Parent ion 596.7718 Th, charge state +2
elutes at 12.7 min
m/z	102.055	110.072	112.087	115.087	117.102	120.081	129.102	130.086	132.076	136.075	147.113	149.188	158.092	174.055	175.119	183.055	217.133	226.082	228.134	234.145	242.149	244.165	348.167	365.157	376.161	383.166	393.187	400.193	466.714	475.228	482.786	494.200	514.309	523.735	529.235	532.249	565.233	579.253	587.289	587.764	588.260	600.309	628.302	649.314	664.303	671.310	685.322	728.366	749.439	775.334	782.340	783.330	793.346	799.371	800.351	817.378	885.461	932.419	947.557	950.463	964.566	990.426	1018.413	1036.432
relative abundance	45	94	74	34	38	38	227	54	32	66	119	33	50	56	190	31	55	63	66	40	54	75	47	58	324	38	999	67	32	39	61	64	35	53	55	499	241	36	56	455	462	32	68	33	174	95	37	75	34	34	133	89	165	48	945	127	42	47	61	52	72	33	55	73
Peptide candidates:
1) ENREVGDW[Dioxidation]R, probability 90%
PTMs: dioxidation on W8 | Calculated mass: 1191.5269 Da | Mass error: +1.8 ppm | Explained intensity: 72% | Backbone bonds with an ion: 8 of 8 | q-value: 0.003 | Taxon: Homo sapiens | Stretches of unproven order: none
What each peak is: 102.055 [a_1], 112.087 [immonium R-NH3], 158.092 [y_1-NH3], 175.119 [y_1], 226.082 [b_2-H2O], 376.161 [y_2-NH3], 383.166 [b_3-NH3], 393.187 [y_2], 400.193 [b_3], 466.714 [y_7-NH3(2+)], 475.228 [y_7(2+)], 523.735 [y_8-NH3(2+)], 529.235 [b_4], 532.249 [y_8(2+)], 565.233 [y_4], 587.764 [p-H2O(2+)], 588.260 [p-NH3(2+)], 600.309 [a_5], 628.302 [b_5], 664.303 [y_5], 685.322 [b_6], 775.334 [y_6-H2O], 782.340 [b_7-H2O], 783.330 [b_7-NH3], 793.346 [y_6], 800.351 [b_7], 932.419 [y_7-NH3], 990.426 [a_8], 1018.413 [b_8]

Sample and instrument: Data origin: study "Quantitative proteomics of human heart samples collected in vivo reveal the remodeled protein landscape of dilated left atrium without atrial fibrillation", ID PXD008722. Sample species: Homo sapiens. Experimental condition: material: right atrium biopsy; clinical group: mitral valve regurgitation; fraction: 10. Protein digestion was performed with trypsin. Instrument: Q Exactive; fragmentation: HCD.